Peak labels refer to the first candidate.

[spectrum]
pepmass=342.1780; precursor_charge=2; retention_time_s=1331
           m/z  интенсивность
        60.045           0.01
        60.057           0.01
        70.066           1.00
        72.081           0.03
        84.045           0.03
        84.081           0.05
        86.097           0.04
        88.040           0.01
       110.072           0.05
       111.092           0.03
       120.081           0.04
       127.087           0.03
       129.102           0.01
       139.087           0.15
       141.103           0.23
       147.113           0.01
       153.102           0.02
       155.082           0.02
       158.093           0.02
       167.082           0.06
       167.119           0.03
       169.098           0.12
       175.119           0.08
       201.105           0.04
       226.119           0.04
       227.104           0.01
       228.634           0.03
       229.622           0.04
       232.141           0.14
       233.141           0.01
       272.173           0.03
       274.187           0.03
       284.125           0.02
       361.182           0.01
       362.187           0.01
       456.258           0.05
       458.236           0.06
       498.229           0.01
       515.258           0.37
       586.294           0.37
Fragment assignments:
175.119  y1
232.141  y2
361.182  y3
458.236  y4
229.622  y4²⁺
515.258  y5
586.294  y6
169.098  b2
226.119  b3
158.093  y1-NH3
498.229  y5-NH3
141.103  a2
127.087  int GP-CO
155.082  int GP
227.104  int PE
284.125  int GPE
70.066  imm. P
84.045  imm. E-H2O
Peptide: PAGPEGR
Assignment confidence: 0.99
Formula: C28H46N10O10; Calculated mass: 682.3398 Da; Share of listed intensity explained: 77%; Neutral mass: 682.341 Da; Termini: one end was not made by the enzyme; Order not fixed by the main ion series: none

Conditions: The biological material was derived from Mus musculus. Saline-perfused IVC tissue flash-frozen, lysed in RIPA buffer, homogenized on ice, enzymatically digested; LC-MS/MS on Q Exactive HF. Sample conditions: material: inferior vena cava tissue; time: postoperative day 7. Protein digestion was performed with trypsin. For these measurements the instrument was Q Exactive HF.